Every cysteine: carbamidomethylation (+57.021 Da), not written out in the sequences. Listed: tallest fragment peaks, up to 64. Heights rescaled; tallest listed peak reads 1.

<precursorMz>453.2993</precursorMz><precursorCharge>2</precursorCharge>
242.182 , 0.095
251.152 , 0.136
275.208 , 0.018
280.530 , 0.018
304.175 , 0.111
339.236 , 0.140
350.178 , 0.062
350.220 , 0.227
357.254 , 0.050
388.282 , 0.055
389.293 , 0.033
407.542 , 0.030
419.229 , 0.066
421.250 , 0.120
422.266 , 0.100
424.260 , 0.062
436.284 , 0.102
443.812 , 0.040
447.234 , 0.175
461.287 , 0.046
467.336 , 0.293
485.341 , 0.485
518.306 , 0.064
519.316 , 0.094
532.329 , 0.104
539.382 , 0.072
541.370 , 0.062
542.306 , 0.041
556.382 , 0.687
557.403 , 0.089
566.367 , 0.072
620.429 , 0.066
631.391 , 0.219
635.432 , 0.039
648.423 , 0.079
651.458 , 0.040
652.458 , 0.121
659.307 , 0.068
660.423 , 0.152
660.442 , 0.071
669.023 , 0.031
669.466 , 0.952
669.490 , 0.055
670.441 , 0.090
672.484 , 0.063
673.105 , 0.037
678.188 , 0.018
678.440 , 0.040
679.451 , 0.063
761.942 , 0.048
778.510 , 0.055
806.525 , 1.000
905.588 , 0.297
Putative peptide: VHLAPIKK - 0.99
Monoisotopic mass: 904.5858 Da
Error: -2.0 ppm
Share of listed intensity explained: 61%
Bonds covered: 6 of 7
Fragment assignments: 275.208 is y2; 485.341 is y4; 556.382 is y5; 669.466 is y6; 806.525 is y7; 350.220 is b3; 421.250 is b4; 518.306 is b5; 631.391 is b6; 467.336 is y4-H2O; 905.588 is p; 251.152 is HL internal

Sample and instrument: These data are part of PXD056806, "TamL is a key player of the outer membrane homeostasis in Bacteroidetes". Source organism: Flavobacterium johnsoniae. Experimental condition: medium: CYE medium. The digesting enzyme was trypsin. Instrument for these spectra: timsTOF Pro.